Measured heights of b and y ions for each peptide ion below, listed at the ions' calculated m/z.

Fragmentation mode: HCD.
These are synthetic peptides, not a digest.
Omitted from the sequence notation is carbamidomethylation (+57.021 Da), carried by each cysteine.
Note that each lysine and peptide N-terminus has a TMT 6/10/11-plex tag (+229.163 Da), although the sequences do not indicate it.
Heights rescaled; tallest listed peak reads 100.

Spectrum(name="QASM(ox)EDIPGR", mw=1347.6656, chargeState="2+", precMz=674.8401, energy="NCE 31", mz=[175.12,329.19,358.23,429.27,442.28,516.30,557.30,686.35,792.38,907.40,920.41,991.45,1020.49,1174.56], i=[6,18,11,6,100,3,7,1,3,47,3,7,15,2], ion=["y1","y3","b1","b2","y4","b3","y5","y6","b5","b6","y8","y9","b7","b9"])

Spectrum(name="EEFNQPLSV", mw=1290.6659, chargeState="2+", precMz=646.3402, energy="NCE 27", mz=[118.09,205.12,415.26,488.26,635.32,749.37,877.43,1087.56], i=[1,13,28,11,7,10,100,11], ion=["y1","y2","y4","b2","b3","b4","b5","b7"])

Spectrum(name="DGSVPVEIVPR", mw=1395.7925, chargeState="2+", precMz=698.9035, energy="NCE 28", mz=[175.12,272.17,345.20,371.24,484.32,489.25,588.32,784.44,809.49,908.56,913.48,1026.57,1052.61,1125.64], i=[4,8,100,2,18,3,16,3,13,2,17,5,68,9], ion=["y1","y2","b1","y3","y4","b3","b4","b6","y7","y8","b7","b8","y10","b9"])

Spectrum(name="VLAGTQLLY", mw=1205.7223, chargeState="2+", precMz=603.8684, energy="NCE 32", mz=[182.08,295.17,329.24,442.32,513.36,570.38,671.43,799.49,912.57,1025.66], i=[5,8,3,5,9,15,14,100,46,3], ion=["y1","y2","b1","b2","b3","b4","b5","b6","b7","b8"])

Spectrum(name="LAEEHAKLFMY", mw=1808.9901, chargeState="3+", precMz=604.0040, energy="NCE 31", mz=[182.08,313.12,343.25,405.22,414.29,440.74,543.33,569.82,619.37,634.34,672.38,675.91,749.45,809.44,814.97,930.53,1001.57], i=[9,14,3,89,6,37,49,9,89,6,100,34,31,9,11,31,40], ion=["y1","y2","b1","b5++","b2","b6++","b3","y7++","b7++","y8++","b4","b8++","b9++","b5","b10++","y5","y6"])

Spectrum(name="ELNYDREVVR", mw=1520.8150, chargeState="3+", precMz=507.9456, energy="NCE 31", mz=[175.12,274.19,329.70,359.21,373.26,387.22,468.75,472.30,502.30,510.77,525.77,575.29,582.31,586.34,624.82,658.40,674.36,749.40,864.43,1248.64], i=[81,11,100,23,20,4,5,25,45,15,4,33,22,50,60,3,69,10,45,1], ion=["y1","y2","y5++","b1","y3","y6++","y7++","b2","y4","b6++","y8++","b7++","y9++","b3","b8++","y5","b9++","b4","b5","b8"])

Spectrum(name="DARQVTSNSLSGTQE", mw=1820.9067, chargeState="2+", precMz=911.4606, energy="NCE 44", mz=[148.06,276.12,345.20,377.17,416.23,494.27,551.30,572.34,594.81,651.35,694.87,700.39,723.38,900.51,987.54,1101.58,1188.62,1477.72], i=[19,17,100,3,25,16,68,36,48,10,7,7,4,3,4,9,7,3], ion=["y1","y2","b1","y3","b2","b7++","b8++","b3","b9++","b10++","b11++","b4","b12++","b6","b7","b8","b9","y14"])

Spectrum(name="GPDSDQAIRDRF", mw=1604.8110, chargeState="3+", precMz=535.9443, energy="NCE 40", mz=[166.09,287.19,297.16,322.19,389.22,437.21,453.25,499.27,554.28,585.31,586.30,611.79,642.82,660.32,701.33,829.39,900.43], i=[5,36,2,44,3,13,73,100,39,10,27,2,26,7,86,11,7], ion=["y1","b1","y4++","y2","y6++","y3","y7++","b3","y9++","b9++","b4","y10++","b10++","y11++","b5","b6","b7"])

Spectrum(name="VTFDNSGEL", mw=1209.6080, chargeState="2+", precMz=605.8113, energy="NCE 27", mz=[132.10,261.14,430.29,577.35,692.38,806.42,893.46,950.48,1079.52], i=[55,30,26,32,66,67,100,86,55], ion=["y1","y2","b2","b3","b4","b5","b6","b7","b8"])

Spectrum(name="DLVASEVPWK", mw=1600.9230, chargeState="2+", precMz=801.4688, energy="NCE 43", mz=[345.20,376.28,458.28,557.35,562.36,628.39,659.41,715.42,758.48,844.46,887.52,943.53,974.55,1045.59], i=[100,59,71,49,16,32,80,27,8,41,1,9,3,2], ion=["b1","y1","b2","b3","y2","b4","y3","b5","y4","b6","y5","b7","y6","y7"])

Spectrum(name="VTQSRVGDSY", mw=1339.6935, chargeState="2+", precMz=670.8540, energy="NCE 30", mz=[182.08,269.11,329.24,401.24,430.29,450.78,536.80,540.23,558.34,580.32,645.38,696.33,783.36,1012.47], i=[3,5,12,7,3,2,100,1,4,7,2,1,1,9], ion=["y1","y2","b1","b5++","b2","b6++","b8++","y5","b3","b9++","b4","y6","y7","y9"])

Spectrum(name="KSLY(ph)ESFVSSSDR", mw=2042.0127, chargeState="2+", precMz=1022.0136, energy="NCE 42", mz=[175.12,290.15,377.18,464.21,551.24,587.43,623.83,650.31,697.36,787.54,797.38,884.41,1030.57,1159.62,1456.60], i=[100,9,11,17,22,44,12,14,7,10,8,24,4,4,7], ion=["y1","y2","y3","y4","y5","b1","b6++","y6","b7++","b3","y7","y8","b4","b5","y12"])